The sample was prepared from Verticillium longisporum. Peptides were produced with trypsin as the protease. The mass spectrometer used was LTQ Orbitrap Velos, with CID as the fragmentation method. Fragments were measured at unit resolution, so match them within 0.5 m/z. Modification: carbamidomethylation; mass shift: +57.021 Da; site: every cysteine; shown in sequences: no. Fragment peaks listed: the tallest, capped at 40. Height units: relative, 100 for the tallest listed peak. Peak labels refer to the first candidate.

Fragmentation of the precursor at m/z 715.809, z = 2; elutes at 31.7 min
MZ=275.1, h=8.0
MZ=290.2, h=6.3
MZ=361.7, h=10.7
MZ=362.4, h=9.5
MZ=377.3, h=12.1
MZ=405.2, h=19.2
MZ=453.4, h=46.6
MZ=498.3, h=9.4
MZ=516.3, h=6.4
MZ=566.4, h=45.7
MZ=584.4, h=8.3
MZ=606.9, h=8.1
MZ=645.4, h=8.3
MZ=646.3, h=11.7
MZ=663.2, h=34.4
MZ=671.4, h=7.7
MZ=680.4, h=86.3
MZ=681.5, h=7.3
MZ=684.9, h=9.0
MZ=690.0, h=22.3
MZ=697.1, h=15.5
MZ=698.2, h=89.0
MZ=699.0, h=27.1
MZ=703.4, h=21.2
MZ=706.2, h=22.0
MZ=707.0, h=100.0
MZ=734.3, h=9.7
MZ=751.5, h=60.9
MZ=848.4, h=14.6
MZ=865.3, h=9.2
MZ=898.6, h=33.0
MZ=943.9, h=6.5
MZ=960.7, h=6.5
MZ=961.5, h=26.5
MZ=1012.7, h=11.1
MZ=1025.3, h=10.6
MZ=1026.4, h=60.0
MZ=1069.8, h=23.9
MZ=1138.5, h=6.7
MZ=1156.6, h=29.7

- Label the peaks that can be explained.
  y2 +DR (290.2), y3 +Y (453.4), y4 +L (566.4), y7 +FAN (898.6), y8 +N (1012.7), y9 +G (1069.8), y10 +S (1156.6), b2 +CN (275.1), b3 +S (362.4), b8 (865.3), y10-H2O (1138.5), b5-NH3 (516.3), b7-NH3 (734.3), b8-NH3 (848.4), b9-H2O (960.7), b9-NH3 (961.5), y5 or b6 (680.4), y6 or b7 (751.5), prec-H2O++ (707.0)

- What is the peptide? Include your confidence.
  CNSGNFANLYDR
Posterior probability: 99%
Next best: none

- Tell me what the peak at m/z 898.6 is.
  The ion y7 accounts for m/z 898.6: the last 7 residues (FANLYDR), charge 1+.

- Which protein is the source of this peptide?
  Cell wall mannoprotein PIR1-like C-terminal domain-containing protein (BN1708_008106, A0A0G4N0P3), residues 130 to 141 (not unique: other genes encoding it, 1).

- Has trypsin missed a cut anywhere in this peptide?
  No.